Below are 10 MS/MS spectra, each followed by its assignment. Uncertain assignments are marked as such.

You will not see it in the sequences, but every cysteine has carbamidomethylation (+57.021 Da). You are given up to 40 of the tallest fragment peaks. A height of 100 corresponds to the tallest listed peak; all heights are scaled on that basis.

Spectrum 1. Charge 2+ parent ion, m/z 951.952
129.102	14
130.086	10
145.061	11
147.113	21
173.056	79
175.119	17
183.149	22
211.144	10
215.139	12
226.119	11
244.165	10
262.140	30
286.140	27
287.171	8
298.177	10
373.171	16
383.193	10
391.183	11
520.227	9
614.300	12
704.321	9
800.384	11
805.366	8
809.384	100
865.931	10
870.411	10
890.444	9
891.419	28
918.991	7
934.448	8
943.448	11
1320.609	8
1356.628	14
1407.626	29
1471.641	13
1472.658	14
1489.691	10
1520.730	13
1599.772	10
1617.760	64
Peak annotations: {"147.113": "y(1) +K", "262.140": "y(2) +D", "391.183": "y(3) +E", "520.227": "y(4) +E", "805.366": "y(7) +GEV", "1320.609": "y(11)", "1407.626": "y(12) +S", "704.321": "y(12)^2", "1520.730": "y(13) +L", "1617.760": "y(14) +P", "809.384": "y(14)^2", "865.931": "y(15)^2 +I", "173.056": "b(1) +(+43.01)-E", "286.140": "b(2) +I", "383.193": "b(3) +P", "129.102": "y(1)-18", "130.086": "y(1)-17", "373.171": "y(3)-18", "1599.772": "y(14)-18", "800.384": "y(14)-18^2", "145.061": "a(1)", "943.448": "parent-17^2", "183.149": "internal IP-28", "211.144": "internal IP", "298.177": "internal PLS"}
ID: (+43.01)-EIPLSETERGEVEEDK 99%
Share of listed intensity explained: 75%

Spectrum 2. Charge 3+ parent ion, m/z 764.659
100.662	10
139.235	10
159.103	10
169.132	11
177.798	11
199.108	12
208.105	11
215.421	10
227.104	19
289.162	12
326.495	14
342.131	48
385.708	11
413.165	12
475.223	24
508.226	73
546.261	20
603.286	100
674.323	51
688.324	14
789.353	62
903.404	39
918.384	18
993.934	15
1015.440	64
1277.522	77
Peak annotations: {"289.162": "y(2) +NR", "475.223": "y(4) +GE", "546.261": "y(5) +A", "603.286": "y(6) +G", "674.323": "y(7) +A", "789.353": "y(8) +D", "918.384": "y(9) +E", "1015.440": "y(10) +P", "508.226": "y(10)^2", "688.324": "b(6)", "903.404": "b(8) +TN", "1277.522": "b(12)", "199.108": "internal PE-28", "227.104": "internal PE", "342.131": "internal DPE", "413.165": "internal PEDA"}
ID: DETRVSTNGSDDPEDAGAGENR 90%
Share of listed intensity explained: 85%

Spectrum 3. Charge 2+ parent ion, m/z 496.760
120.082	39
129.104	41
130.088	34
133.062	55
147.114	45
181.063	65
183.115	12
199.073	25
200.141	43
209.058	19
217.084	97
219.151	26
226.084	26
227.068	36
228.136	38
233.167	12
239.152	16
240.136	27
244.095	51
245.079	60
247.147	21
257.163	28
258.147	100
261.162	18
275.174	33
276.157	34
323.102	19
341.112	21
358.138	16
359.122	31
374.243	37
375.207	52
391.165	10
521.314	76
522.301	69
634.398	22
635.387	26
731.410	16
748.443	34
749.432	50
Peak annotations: {"147.114": "y(1) +K", "275.174": "y(2) +Q", "374.243": "y(3) +V", "521.314": "y(4) +F", "261.162": "y(4)^2", "634.398": "y(5) +I", "749.432": "y(6) +N(+0.98)", "244.095": "b(2) +DQ", "359.122": "b(3) +N(+0.98)", "129.104": "y(1)-18", "130.088": "y(1)-17", "257.163": "y(2)-18", "258.147": "y(2)-17", "226.084": "b(2)-18", "227.068": "b(2)-17", "341.112": "b(3)-18", "200.141": "internal VQ-28", "219.151": "internal FV-28", "228.136": "internal VQ", "247.147": "internal FV", "375.207": "internal FVQ", "120.082": "imm. F"}
ID: DQN(+0.98)IFVQK 90%; DQ(+0.98)NIFVQK 5%
Share of listed intensity explained: 59%

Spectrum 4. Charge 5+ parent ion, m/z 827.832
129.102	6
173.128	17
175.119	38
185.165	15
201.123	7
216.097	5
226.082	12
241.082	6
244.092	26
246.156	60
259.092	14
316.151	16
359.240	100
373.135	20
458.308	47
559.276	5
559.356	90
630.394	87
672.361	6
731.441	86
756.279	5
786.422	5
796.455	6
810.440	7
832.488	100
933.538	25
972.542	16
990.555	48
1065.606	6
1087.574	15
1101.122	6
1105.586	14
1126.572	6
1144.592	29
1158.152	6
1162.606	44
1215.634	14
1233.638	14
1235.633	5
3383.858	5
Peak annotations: {"175.119": "y(1) +R", "246.156": "y(2) +A", "359.240": "y(3) +L", "458.308": "y(4) +V", "559.356": "y(5) +T", "630.394": "y(6) +A", "731.441": "y(7) +T", "832.488": "y(8) +T", "933.538": "y(9) +T", "990.555": "y(10) +G", "1105.586": "y(11) +D", "1162.606": "y(12) +G", "1233.638": "y(13) +A", "201.123": "b(2) +SI", "316.151": "b(3) +D", "672.361": "b(6) +LKD", "972.542": "y(10)-18", "1087.574": "y(11)-18", "1144.592": "y(12)-18", "1215.634": "y(13)-18", "173.128": "a(2)", "216.097": "internal NT", "241.082": "internal EE-18", "244.092": "internal QD", "259.092": "internal EE", "373.135": "internal NEE"}
ID: SIDLKDKYKNIGAKLVQDVANNTNEEAGDGTTTATVLAR at M+1 60%; SIDLKDKYKN(+0.98)IGAKLVQDVANNTNEEAGDGTTTATVLAR 15%; SIDLKDKYKNIGAKLVQ(+0.98)DVANNTNEEAGDGTTTATVLAR 5%

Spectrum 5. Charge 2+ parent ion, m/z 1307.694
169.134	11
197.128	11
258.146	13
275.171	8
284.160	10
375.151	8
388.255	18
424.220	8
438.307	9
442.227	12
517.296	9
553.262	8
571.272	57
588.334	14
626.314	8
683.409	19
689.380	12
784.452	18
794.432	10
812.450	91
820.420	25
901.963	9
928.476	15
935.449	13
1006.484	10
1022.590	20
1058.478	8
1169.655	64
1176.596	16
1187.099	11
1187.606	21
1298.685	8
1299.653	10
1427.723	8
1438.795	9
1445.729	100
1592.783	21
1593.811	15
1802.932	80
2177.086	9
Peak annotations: {"275.171": "y(2) +QK", "388.255": "y(3) +L", "517.296": "y(4) +E", "588.334": "y(5) +A", "689.380": "y(6) +T", "820.420": "y(7) +M", "935.449": "y(8) +D", "1006.484": "y(9) +A", "1176.596": "y(11) +GL", "1445.729": "y(14) +PTA", "1592.783": "y(15) +F", "1802.932": "y(17) +PL", "901.963": "y(17)^2", "2177.086": "y(21)", "1187.099": "y(23)^2 +PV", "438.307": "b(4)", "683.409": "b(7) +SSA", "812.450": "b(8) +Q(+0.98)", "1022.590": "b(10) +PL", "1169.655": "b(11) +F", "1438.795": "b(14) +PTA", "258.146": "y(2)-17", "1427.723": "y(14)-18", "794.432": "b(8)-18", "784.452": "a(8)", "1298.685": "parent-18^2", "169.134": "internal PV-28", "197.128": "internal PV", "284.160": "internal PVS", "375.151": "internal SSAQ(+0.98)", "442.227": "internal AELQ", "571.272": "internal PVSSAQ(+0.98)", "1187.606": "y(23)^2 iso1"}
ID: KLPVSSAQ(+0.98)PLFPTAGLADMTAELQK 99%
Share of listed intensity explained: 91%

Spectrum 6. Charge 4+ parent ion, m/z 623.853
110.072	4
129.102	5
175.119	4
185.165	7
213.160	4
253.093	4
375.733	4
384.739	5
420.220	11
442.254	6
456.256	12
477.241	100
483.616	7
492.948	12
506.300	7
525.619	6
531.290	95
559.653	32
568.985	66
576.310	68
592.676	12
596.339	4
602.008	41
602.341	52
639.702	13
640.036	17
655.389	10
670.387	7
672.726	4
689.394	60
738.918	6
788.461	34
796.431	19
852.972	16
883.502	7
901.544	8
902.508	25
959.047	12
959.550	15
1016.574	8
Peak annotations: {"175.119": "y(1) +R", "420.220": "y(4) +GST", "477.241": "y(5) +G", "576.310": "y(6) +V", "689.394": "y(7) +L", "788.461": "y(8) +V", "901.544": "y(9) +I", "1016.574": "y(10) +D", "456.256": "b(4)", "655.389": "b(6) +AK", "384.739": "b(7)^2 +L", "883.502": "b(8) +D", "442.254": "b(8)^2", "506.300": "b(9)^2 +K", "670.387": "b(12)^2 +SQI", "738.918": "b(13)^2 +H", "492.948": "b(13)^3", "796.431": "b(14)^2 +D", "531.290": "b(14)^3", "852.972": "b(15)^2 +I", "568.985": "b(15)^3", "902.508": "b(16)^2 +V", "602.008": "b(16)^3", "959.047": "b(17)^2 +L", "639.702": "b(17)^3", "672.726": "b(18)^3 +V", "375.733": "b(7)-18^2", "185.165": "internal IV-28", "213.160": "internal IV", "253.093": "internal HD", "110.072": "imm. H", "602.341": "b(16)^3 iso1", "640.036": "b(17)^3 iso1", "959.550": "b(17)^2 iso1"}
ID: ALRDAKLDKSQIHDIVLVGGSTR 99%
Share of listed intensity explained: 92%

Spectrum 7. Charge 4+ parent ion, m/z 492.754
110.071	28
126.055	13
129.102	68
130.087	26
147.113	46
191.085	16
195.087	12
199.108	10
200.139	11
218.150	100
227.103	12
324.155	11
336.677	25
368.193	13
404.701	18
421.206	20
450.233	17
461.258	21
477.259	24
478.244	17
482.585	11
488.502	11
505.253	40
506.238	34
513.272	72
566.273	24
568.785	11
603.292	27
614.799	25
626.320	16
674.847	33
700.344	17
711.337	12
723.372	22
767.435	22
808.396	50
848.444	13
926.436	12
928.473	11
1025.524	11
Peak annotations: {"147.113": "y(1) +K", "218.150": "y(2) +A", "513.272": "y(10)^2", "626.320": "y(12)^2 +PE", "674.847": "y(13)^2 +P", "450.233": "y(13)^3", "723.372": "y(14)^2 +P", "482.585": "y(14)^3", "129.102": "y(1)-18", "130.087": "y(1)-17", "200.139": "y(2)-18", "568.785": "y(11)-18^2", "368.193": "b(4)-18", "505.253": "b(5)-18", "506.238": "b(5)-17", "603.292": "b(6)-17", "700.344": "b(7)-17", "926.436": "b(9)-17", "488.502": "parent-17^4", "195.087": "internal GH", "199.108": "internal PE-28", "227.103": "internal PE", "324.155": "internal PPE", "421.206": "internal PPPE", "110.071": "imm. H"}
ID: QSLGHPPPEPGPDRVADAK 90%
Share of listed intensity explained: 69%

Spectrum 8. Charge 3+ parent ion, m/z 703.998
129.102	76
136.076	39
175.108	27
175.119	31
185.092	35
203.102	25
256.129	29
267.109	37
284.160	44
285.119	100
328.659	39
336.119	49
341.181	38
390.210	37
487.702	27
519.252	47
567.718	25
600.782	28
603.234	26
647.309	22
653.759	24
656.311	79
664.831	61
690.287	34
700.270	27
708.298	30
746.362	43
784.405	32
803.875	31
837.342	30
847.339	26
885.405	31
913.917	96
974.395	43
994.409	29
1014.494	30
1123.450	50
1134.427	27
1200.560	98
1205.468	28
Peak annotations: {"175.119": "y(1) +R", "390.210": "y(3) +SQ", "519.252": "y(4) +E", "656.311": "y(5) +H", "328.659": "y(5)^2", "784.405": "y(6) +K", "1014.494": "y(8) +TE", "136.076": "imm. Y"}
ID: (+43.01)-SAVGFDYQGKTEKHESQR 90%
Share of listed intensity explained: 20%

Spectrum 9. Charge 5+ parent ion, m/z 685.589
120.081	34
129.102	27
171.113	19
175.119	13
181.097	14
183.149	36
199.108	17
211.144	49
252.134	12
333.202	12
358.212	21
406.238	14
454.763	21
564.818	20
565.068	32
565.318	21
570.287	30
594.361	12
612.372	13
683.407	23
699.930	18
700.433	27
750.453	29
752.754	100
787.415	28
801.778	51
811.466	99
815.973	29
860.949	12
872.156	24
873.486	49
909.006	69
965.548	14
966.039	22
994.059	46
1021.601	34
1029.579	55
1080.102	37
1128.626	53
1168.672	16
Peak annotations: {"175.119": "y(1) +R", "699.930": "y(11)^2", "750.453": "y(12)^2 +T", "815.973": "y(13)^2 +M", "873.486": "y(14)^2 +D", "909.006": "y(15)^2 +A", "965.548": "y(16)^2 +L", "994.059": "y(17)^2 +G", "1029.579": "y(18)^2 +A", "1080.102": "y(19)^2 +T", "1128.626": "y(20)^2 +P", "752.754": "y(20)^3", "801.778": "y(21)^3 +F", "612.372": "b(6)", "683.407": "b(7) +A", "811.466": "b(8) +Q", "406.238": "b(8)^2", "454.763": "b(9)^2 +P", "1021.601": "b(10) +L", "1168.672": "b(11) +F", "211.144": "b(4)-17^2", "594.361": "b(6)-18", "333.202": "b(7)-18^2", "171.113": "internal GL", "181.097": "internal PT-18", "199.108": "internal PT", "358.212": "internal PLF", "570.287": "internal PVSSAQ", "120.081": "imm. F", "700.433": "y(11)^2 iso1"}
ID: KLPVSSAQPLFPTAGLADMTAELQKKLEKRR 99%
Share of listed intensity explained: 81%

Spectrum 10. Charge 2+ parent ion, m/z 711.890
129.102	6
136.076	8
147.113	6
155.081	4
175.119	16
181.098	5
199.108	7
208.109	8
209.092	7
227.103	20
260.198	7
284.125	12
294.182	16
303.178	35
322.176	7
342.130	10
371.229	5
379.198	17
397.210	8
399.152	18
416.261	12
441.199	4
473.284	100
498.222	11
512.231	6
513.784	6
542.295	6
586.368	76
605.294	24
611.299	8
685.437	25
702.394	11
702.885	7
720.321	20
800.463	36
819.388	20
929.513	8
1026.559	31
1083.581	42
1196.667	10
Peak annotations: {"175.119": "y(1) +R", "303.178": "y(2) +Q", "416.261": "y(3) +L", "473.284": "y(4) +G", "586.368": "y(5) +L", "685.437": "y(6) +V", "800.463": "y(7) +D", "929.513": "y(8) +E", "1026.559": "y(9) +P", "513.784": "y(9)^2", "1083.581": "y(10) +G", "542.295": "y(10)^2", "1196.667": "y(11) +I", "227.103": "b(2) +Q(+0.98)P", "397.210": "b(4) +IG", "209.092": "b(2)-18", "322.176": "b(3)-18", "379.198": "b(4)-18", "605.294": "b(6)-18", "720.321": "b(7)-18", "819.388": "b(8)-18", "199.108": "a(2)", "702.885": "parent-18^2", "155.081": "internal GP", "284.125": "internal GPE", "342.130": "internal PED", "399.152": "internal GPED", "441.199": "internal PEDV"}
ID: Q(+0.98)PIGPEDVLGLQR 60%; QPIGPEDVLGLQR at M+1 30%

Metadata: organism=Homo sapiens. Protein cleavage by trypsin. Fragmentation | HCD.